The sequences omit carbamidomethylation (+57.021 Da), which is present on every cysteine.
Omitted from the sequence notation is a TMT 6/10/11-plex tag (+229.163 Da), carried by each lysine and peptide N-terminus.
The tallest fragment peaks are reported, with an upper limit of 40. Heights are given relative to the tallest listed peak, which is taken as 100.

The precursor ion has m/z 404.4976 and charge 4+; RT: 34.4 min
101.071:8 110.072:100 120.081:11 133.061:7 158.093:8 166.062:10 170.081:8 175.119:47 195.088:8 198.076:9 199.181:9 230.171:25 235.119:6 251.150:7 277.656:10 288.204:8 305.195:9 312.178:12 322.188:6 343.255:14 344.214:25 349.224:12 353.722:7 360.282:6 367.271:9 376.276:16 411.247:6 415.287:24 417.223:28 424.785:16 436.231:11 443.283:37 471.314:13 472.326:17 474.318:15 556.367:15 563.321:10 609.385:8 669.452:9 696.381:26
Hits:
1. GGVILIHGEVVHR | almost certain
PTMs: only the fixed ones | Intensity explained: 59% | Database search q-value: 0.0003 | Protein: Phytanoyl-CoA dioxygenase domain-containing protein 1 (PHYHD1, A0A669AVR9) | Order taken from the database: G1-G2, G8-V10
Annotation:
Imm-H	110.07
y1-17	158.09
y1	175.12
internal HG	195.09
cleaved tag	230.17
internal IH	251.15
y2	312.18
b2	344.21
y3	411.25
a3	415.29
y7^2	417.22
b3	443.28
b4	556.37
b5	669.45
y6	696.38

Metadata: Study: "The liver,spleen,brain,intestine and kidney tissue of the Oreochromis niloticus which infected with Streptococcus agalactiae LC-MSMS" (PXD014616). The sample analysed here came from Oreochromis niloticus niloticus. Sample conditions: fraction: 5. Proteins were subjected to digestion with trypsin. Data were collected with HCD fragmentation on Q Exactive.